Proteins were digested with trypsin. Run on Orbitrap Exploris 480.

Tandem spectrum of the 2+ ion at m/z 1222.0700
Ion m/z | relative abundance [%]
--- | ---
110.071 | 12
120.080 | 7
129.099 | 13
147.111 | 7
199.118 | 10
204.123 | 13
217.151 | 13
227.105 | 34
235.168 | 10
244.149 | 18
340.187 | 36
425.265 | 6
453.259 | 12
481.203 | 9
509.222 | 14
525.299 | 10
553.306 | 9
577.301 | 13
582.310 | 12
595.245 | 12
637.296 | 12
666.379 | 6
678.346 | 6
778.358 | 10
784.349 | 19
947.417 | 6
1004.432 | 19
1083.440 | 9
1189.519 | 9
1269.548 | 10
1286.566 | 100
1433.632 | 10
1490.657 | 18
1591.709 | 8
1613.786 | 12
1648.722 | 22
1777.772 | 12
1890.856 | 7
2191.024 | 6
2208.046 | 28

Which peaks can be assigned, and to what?
y12+ = 1286.566, int. PEL = 340.187, int. PE = 227.105, y16+ = 1648.722, y7+ = 784.349, y9+ = 1004.432, y14+ = 1490.657, y5+ = 509.222, y17+ = 1777.772, int. PELLE = 582.310, y13+ = 1433.632, y12-NH3+ = 1269.548, b6+ = 553.306, y11+ = 1189.519, y15+ = 1591.709, immonium F = 120.080, y18+ = 1890.856, y1+ = 147.111, b7+ = 666.379, y8+ = 947.417

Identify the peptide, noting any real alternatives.
GGVPELLEGTGFPGQGYFQGC(+45.99)VGK
P(correct): 0.99
Could also be: none found

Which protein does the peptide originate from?
Sex hormone-binding globulin (EOD39_19403, A0A444UYB6, Acipenser ruthenus), residues 247 to 270.